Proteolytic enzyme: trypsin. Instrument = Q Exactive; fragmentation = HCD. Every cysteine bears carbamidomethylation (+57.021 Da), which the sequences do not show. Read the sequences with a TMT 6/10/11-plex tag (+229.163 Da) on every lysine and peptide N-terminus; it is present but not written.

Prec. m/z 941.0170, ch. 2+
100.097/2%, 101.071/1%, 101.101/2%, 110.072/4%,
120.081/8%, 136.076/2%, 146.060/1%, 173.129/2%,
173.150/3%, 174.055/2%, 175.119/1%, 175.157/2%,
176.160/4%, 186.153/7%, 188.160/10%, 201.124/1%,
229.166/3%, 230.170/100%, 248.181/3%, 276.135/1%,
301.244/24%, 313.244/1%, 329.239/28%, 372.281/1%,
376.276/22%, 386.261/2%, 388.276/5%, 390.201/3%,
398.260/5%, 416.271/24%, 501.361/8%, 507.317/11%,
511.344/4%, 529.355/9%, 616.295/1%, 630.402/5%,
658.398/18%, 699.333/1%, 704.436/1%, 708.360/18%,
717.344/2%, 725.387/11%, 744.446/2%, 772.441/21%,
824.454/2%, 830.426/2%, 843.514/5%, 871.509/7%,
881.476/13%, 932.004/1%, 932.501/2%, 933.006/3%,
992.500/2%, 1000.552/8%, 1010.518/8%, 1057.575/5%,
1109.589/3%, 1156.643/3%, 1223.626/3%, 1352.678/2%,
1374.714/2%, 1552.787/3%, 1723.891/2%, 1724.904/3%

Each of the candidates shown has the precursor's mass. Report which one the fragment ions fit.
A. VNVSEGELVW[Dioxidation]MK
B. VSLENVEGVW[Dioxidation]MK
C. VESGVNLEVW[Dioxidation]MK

(B)

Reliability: fairly high, 90%
Annotated peaks:
- int. SL-CO, 173.129
- int. SL, 201.124
- intact tag, 230.170
- a1, 301.244
- b1, 329.239
- y1, 376.276
- a2, 388.276
- b2-H2O, 398.260
- b2, 416.271
- a3, 501.361
- y2, 507.317
- b3-H2O, 511.344
- b3, 529.355
- a4, 630.402
- b4, 658.398
- y3-NH3, 708.360
- y3, 725.387
- a5, 744.446
- b5, 772.441
- y4, 824.454
- a6, 843.514
- b6, 871.509
- y5, 881.476
- precursor-H2O^2, 932.004
- precursor-NH3^2, 932.501
- precursor-NH3^2+i, 933.006
- y6-H2O, 992.500
- b7, 1000.552
- y6, 1010.518
- b8, 1057.575
- y7, 1109.589
- b9, 1156.643
- y8, 1223.626
- y9, 1352.678
- b10, 1374.714
- y11, 1552.787